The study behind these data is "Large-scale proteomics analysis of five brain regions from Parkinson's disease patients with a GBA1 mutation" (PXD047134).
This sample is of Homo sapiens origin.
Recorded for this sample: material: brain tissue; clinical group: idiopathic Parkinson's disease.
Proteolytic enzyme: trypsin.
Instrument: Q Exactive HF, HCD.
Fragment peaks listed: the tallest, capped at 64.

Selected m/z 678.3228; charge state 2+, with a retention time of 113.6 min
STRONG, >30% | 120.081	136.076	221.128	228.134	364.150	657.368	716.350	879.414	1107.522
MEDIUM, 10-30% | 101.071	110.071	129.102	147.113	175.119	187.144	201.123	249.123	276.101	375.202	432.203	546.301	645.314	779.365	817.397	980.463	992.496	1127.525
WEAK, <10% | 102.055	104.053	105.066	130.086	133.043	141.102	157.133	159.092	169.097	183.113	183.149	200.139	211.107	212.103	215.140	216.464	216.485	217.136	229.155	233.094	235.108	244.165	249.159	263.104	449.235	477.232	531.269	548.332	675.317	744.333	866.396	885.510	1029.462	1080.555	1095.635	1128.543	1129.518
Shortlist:
* TFDLYANVRPC(cam) [high, 99%]
Modified residues: carbamidomethylation on C11
Formula: C60H90N16O18S
Monoisotopic mass: 1354.6340 Da
Precursor mass error: -2.2 ppm
Intensity explained: 55%
Backbone bonds with an ion: 8 of 10
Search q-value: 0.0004
Fragment annotation:
* 221.128 = a2
* 364.150 = b3
* 879.414 = y7
* 716.350 = y6
* 1107.522 = y9
* 120.081 = immonium F
* 136.076 = immonium Y
* 249.123 = b2
* 645.314 = y5
* 276.101 = y2
* 992.496 = y8
* 432.203 = y3
* 531.269 = y4
* 133.043 = immonium C(cam)
* 263.104 = int. FD
* 1080.555 = b9
* 477.232 = b4
* 235.108 = int. YA